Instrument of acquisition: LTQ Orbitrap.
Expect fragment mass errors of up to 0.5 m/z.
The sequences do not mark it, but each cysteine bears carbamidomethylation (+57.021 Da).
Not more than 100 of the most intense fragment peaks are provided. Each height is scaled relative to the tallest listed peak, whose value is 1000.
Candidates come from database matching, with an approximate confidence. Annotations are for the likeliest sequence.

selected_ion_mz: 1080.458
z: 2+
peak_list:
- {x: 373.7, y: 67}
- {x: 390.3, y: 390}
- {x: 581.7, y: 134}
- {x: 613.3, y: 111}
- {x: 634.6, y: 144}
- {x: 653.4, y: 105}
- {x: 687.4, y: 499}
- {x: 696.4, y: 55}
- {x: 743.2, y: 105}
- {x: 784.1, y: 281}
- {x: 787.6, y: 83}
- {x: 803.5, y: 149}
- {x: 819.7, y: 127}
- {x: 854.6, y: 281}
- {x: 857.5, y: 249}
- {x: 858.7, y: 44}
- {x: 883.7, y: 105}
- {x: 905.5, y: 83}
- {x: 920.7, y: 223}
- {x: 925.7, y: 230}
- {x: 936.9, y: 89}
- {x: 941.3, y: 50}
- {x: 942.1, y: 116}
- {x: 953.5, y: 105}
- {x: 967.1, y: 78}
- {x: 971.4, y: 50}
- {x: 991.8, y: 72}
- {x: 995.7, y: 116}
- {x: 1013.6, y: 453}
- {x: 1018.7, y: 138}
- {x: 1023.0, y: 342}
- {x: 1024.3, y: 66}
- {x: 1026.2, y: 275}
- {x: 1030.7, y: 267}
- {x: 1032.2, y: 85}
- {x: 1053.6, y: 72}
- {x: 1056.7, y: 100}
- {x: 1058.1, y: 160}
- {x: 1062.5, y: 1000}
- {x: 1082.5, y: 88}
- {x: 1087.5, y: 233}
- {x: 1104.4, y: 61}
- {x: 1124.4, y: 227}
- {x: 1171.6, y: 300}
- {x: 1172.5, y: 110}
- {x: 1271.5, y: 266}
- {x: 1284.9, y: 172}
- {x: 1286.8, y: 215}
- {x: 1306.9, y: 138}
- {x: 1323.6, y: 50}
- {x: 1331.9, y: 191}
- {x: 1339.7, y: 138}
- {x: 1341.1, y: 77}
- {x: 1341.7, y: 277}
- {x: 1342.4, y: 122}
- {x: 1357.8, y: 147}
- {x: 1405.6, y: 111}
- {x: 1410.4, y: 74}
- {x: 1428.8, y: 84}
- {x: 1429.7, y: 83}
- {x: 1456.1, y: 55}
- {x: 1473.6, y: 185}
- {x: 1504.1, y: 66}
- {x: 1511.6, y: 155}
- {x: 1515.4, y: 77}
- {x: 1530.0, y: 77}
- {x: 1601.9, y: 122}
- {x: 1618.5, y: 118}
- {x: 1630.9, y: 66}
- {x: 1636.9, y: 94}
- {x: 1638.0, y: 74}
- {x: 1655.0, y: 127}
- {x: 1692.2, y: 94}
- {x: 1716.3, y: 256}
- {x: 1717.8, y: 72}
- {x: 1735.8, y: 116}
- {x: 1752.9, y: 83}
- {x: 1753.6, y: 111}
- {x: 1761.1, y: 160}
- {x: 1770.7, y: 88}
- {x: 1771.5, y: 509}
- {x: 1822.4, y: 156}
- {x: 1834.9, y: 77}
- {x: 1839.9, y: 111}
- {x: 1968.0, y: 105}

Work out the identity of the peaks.
- y3, 390.3
- y6, 687.4
- y7, 854.6
- y8, 941.3
- y9, 1056.7
- y10, 1171.6
- y11, 1284.9
- y12, 1341.7
- y13, 1428.8
- y15, 1630.9
- y20++, 1023.0
- b9, 819.7
- b12, 1104.4
- b15, 1473.6
- b18, 1770.7
- y12-H2O, 1323.6
- b7-H2O, 613.3
- b11-H2O, 971.4
- b12-NH3, 1087.5
- b18-H2O, 1752.9
- b19-H2O, 1839.9
- b20-H2O, 1968.0
- y10 isotope, 1172.5
- y13 isotope, 1429.7

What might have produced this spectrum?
{"DGGQTATTSGLDDSS[Phospho]PTVSQR": "95%"}